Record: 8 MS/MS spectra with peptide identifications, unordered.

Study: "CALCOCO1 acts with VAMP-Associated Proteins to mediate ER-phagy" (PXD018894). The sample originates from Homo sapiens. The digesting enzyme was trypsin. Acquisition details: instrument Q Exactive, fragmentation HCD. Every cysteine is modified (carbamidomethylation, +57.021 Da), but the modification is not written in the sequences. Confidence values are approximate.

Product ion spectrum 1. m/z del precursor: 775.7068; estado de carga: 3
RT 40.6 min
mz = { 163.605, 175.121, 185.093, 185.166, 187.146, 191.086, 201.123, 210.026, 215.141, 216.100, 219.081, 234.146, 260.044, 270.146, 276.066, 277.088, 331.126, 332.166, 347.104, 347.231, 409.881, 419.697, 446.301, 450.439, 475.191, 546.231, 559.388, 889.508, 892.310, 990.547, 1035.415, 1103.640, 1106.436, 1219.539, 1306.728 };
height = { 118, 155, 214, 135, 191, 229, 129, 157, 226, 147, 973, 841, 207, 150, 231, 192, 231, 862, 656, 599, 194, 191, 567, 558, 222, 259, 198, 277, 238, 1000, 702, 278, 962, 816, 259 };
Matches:
1. ADCPTM[Oxidation]EAQTTLTTNDIVISK, probability 90%
Modified residues: oxidation on M6
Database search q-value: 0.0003
Order not fixed by the main ion series: A1-C3, P4-T11, T14-D16, S20-K21
Fragment annotation:
  215.14 y4-NH3(2+)
  234.15 y2
  331.13 internal-TND
  347.10 b3
  347.23 y3
  446.30 y4
  475.19 internal-PTM[Oxidation]E
  546.23 internal-PTM[Oxidation]EA
  559.39 y5
  889.51 y8
  990.55 y9
  1103.64 y10

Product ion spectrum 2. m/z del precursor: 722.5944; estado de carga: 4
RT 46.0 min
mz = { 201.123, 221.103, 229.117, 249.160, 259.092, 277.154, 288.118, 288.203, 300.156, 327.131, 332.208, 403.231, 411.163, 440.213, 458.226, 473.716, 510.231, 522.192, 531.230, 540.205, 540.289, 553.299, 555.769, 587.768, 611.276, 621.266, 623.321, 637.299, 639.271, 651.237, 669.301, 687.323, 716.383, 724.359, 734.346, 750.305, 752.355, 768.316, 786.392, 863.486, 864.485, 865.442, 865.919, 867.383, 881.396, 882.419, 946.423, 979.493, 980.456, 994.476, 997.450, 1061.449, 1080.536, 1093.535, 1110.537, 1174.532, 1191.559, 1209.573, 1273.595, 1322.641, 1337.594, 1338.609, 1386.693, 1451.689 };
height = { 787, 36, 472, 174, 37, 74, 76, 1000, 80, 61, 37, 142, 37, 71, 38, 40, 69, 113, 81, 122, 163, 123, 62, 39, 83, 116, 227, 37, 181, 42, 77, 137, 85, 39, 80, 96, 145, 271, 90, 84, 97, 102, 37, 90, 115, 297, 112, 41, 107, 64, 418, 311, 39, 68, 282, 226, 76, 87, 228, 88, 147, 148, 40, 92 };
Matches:
1. VEESGEHVILGTGELYLDCVM[Oxidation]HDLR, probability 99%
Modified residues: oxidation on M21
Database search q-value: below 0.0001
Order not fixed by the main ion series: V1-E2, E3-H7, I9-L15, L24-R25
Fragment annotation:
  201.12 a2
  229.12 b2
  249.16 internal-LY-CO
  259.09 internal-EE
  277.15 internal-LY
  288.12 internal-TGE
  288.20 y2
  300.16 internal-GEL
  403.23 y3
  411.16 internal-SGEH
  473.72 y7(2+)
  531.23 y8(2+)
  540.29 y4
  555.77 y9-CH4SO(2+)
  587.77 y9(2+)
  623.32 y5-CH4SO
  637.30 y10-CH4SO(2+)
  669.30 y10(2+)
  687.32 y5
  750.31 b7-H2O
  768.32 b7
  786.39 y6
  867.38 b8
  882.42 y7-CH4SO
  946.42 y7
  997.45 y8-CH4SO
  1061.45 y8
  1110.54 y9-CH4SO
  1174.53 y9
  1273.60 y10-CH4SO
  1337.59 y10
  1338.61 y10 isotope

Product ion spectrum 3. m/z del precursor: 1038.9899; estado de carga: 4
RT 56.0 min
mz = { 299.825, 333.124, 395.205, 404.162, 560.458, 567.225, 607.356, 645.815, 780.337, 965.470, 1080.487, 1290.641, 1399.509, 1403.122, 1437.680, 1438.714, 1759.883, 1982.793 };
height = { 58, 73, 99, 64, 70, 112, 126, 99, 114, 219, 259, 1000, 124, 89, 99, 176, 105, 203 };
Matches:
1. NAM[Oxidation]AYNVQQGFAATLDDDKPWYSIFPIDNEDLVYGR, probability 90%
Modified residues: oxidation on M3
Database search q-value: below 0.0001
Order not fixed by the main ion series: N1-M3, N6-V7, Q8-F25, P26-I27, N29-D31, L32-V33, Y34-R36
Fragment annotation:
  333.12 b3
  395.21 y3
  404.16 b4
  567.23 b5
  607.36 y5
  645.82 y11(2+)
  780.34 b7
  965.47 y8
  1080.49 y9
  1290.64 y11

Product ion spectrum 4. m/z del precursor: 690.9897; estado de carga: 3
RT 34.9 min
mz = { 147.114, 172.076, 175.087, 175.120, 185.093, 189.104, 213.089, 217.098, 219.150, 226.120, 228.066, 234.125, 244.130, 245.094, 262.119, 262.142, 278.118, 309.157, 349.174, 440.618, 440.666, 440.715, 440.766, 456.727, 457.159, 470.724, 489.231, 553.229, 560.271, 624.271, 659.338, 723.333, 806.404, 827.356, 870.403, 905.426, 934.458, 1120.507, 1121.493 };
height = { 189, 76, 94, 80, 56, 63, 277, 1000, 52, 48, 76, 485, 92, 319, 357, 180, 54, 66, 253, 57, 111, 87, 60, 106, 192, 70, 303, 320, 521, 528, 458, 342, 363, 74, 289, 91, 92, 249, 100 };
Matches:
1. FNPDEDKQNLFVAGM[Oxidation]SDK, probability 90%
Modified residues: oxidation on M15
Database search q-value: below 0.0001
Order not fixed by the main ion series: F1-N2, P3-L10, G14-M15
Fragment annotation:
  147.11 y1
  175.09 y3(2+)
  185.09 internal-PD-CO
  213.09 internal-PD
  234.13 a2
  244.13 y2-H2O
  245.09 b2-NH3
  262.12 b2
  262.14 y2
  349.17 y3
  457.16 internal-PDED
  489.23 y5-CH4SO
  553.23 y5
  560.27 y6-CH4SO
  624.27 y6
  659.34 y7-CH4SO
  723.33 y7
  806.40 y8-CH4SO
  870.40 y8
  905.43 b16(2+)

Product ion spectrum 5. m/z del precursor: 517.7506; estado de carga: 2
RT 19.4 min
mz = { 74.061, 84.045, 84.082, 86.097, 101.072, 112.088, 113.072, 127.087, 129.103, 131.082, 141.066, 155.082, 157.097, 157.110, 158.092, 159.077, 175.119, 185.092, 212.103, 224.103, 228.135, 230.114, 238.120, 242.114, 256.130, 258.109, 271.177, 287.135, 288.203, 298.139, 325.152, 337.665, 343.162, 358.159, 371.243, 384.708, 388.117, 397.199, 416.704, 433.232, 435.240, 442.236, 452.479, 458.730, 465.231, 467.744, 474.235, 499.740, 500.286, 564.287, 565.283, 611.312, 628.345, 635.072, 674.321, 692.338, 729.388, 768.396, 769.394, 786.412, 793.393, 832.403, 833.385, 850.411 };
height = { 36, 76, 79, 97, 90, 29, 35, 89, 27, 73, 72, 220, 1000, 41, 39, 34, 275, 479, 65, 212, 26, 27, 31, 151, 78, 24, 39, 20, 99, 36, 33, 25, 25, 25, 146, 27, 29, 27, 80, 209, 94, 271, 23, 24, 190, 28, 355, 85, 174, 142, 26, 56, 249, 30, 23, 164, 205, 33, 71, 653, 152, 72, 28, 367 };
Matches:
1. SPGTQEM[Oxidation]LR, probability 99%
Modified residues: oxidation on M7
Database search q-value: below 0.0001
Order not fixed by the main ion series: none
Fragment annotation:
  74.06 immonium T
  84.05 immonium E-H2O
  86.10 immonium L/I
  101.07 immonium Q
  112.09 immonium R-NH3
  127.09 internal-PG-CO
  131.08 internal-GT-CO
  141.07 internal-GT-H2O
  155.08 internal-PG
  157.10 a2
  157.11 y1-H2O
  158.09 y1-NH3
  159.08 internal-GT
  175.12 y1
  185.09 b2
  212.10 internal-TQ-H2O
  224.10 b3-H2O
  230.11 internal-TQ
  238.12 internal-PGT-H2O
  242.11 b3
  256.13 internal-PGT
  258.11 internal-QE
  271.18 y2-NH3
  287.14 internal-GTQ
  288.20 y2
  325.15 b4-H2O
  337.67 y5-H2O(2+)
  343.16 b4
  371.24 y3-CH4SO
  397.20 y6(2+)
  416.70 y7-H2O(2+)
  435.24 y3
  442.24 y8-CH4SO(2+)
  465.23 y8-H2O(2+)
  474.24 y8(2+)
  500.29 y4-CH4SO
  564.29 y4
  628.35 y5-CH4SO
  692.34 y5
  729.39 y6-CH4SO
  786.41 y7-CH4SO
  793.39 y6
  832.40 y7-H2O
  833.39 y7-NH3
  850.41 y7

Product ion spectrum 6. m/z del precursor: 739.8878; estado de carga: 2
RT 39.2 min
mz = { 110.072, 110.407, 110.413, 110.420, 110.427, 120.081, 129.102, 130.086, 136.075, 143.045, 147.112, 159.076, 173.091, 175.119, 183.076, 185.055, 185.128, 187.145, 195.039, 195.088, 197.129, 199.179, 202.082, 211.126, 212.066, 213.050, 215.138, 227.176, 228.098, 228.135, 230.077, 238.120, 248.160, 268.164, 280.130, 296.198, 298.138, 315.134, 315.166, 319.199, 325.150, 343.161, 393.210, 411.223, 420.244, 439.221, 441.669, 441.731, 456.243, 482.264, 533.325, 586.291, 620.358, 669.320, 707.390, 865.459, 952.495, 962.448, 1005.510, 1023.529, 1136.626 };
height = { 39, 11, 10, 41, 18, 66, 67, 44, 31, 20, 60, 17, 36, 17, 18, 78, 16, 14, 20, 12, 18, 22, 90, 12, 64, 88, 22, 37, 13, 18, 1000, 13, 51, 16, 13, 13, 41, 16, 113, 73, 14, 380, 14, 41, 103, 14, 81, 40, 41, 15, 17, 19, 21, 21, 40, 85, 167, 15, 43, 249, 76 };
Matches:
1. DNLLASGTSSLTATK, probability 99%
Modified residues: none
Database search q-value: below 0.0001
Order not fixed by the main ion series: D1-N2, G7-T8
Fragment annotation:
  129.10 y1-H2O
  130.09 y1-NH3
  147.11 y1
  159.08 internal-AS
  173.09 internal-TA
  185.13 internal-LA
  187.15 internal-LT-CO
  197.13 internal-LT-H2O
  199.18 internal-LL-CO
  202.08 a2
  212.07 b2-H2O
  213.05 b2-NH3
  215.14 internal-LT
  227.18 internal-LL
  228.14 internal-NL
  230.08 b2
  248.16 y2
  315.17 a3
  319.20 y3
  325.15 b3-H2O
  343.16 b3
  420.24 y4
  439.22 b4-NH3
  456.24 b4
  533.33 y5
  620.36 y6
  707.39 y7
  865.46 y9
  952.50 y10
  1005.51 y11-H2O
  1023.53 y11
  1136.63 y12

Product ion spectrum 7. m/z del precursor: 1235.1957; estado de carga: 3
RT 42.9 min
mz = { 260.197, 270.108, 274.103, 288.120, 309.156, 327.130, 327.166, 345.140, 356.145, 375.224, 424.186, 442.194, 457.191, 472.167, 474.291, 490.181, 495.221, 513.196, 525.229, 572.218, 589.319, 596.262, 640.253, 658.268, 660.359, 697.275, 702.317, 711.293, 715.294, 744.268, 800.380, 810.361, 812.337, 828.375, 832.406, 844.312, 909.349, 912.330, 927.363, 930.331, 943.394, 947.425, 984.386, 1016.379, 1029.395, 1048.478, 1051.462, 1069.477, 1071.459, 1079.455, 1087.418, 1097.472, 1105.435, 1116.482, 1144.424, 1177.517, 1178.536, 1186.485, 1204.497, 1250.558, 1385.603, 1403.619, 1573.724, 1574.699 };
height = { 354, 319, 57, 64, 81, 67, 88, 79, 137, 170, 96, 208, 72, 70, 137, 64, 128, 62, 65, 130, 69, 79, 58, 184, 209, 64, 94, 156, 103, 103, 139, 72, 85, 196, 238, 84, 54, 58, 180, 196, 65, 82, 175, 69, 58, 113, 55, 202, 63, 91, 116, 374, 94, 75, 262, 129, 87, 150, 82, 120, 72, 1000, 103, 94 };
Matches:
1. GGETGESDETAAVPGDPGATDTDGIPEETDGDADVDLK, probability 90%
Modified residues: none
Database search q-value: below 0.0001
Order not fixed by the main ion series: G1-T4, G5-A12, P14-D23, G24-I25, P26-E27, G31-D32, L37-K38
Fragment annotation:
  260.20 y2
  270.11 internal-PGD
  274.10 internal-GES
  288.12 internal-GET
  327.13 b4-H2O
  327.17 internal-PGAT
  345.14 b4
  356.15 internal-PEE
  375.22 y3
  424.19 internal-PGDPG
  442.19 internal-PGATD
  457.19 internal-PEET
  474.29 y4
  495.22 internal-PGDPGA
  513.20 b6-H2O
  572.22 internal-PEETD
  589.32 y5
  660.36 y6
  702.32 y13(2+)
  832.41 y8
  947.43 y9
  1016.38 b11-H2O
  1048.48 y10
  1087.42 b12-H2O
  1105.44 b12
  1177.52 y11
  1186.49 b13-H2O
  1204.50 b13
  1250.56 y25(2+)
  1385.60 y13-H2O
  1403.62 y13
  1573.72 y15

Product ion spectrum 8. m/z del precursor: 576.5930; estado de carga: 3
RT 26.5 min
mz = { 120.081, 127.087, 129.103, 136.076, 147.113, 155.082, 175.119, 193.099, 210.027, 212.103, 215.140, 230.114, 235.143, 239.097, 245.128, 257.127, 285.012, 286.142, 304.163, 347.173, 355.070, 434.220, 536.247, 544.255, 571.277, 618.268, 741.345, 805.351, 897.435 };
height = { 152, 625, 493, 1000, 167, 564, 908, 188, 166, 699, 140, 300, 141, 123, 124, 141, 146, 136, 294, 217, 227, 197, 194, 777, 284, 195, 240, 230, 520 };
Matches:
1. GPGYTQYGVSM[Oxidation]HCVR, probability 90%
Modified residues: oxidation on M11
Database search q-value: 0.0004
Order not fixed by the main ion series: G1-P2, Y4-V9, S10-M11, C13-V14
Fragment annotation:
  127.09 a2
  136.08 immonium Y
  155.08 b2
  175.12 y1
  212.10 b3
  230.11 internal-TQ
  286.14 y4(2+)
  434.22 y3
  571.28 y4
  618.27 y10-NH3(2+)
  741.35 y6-CH4SO
  805.35 y6
  897.44 y8-CH4SO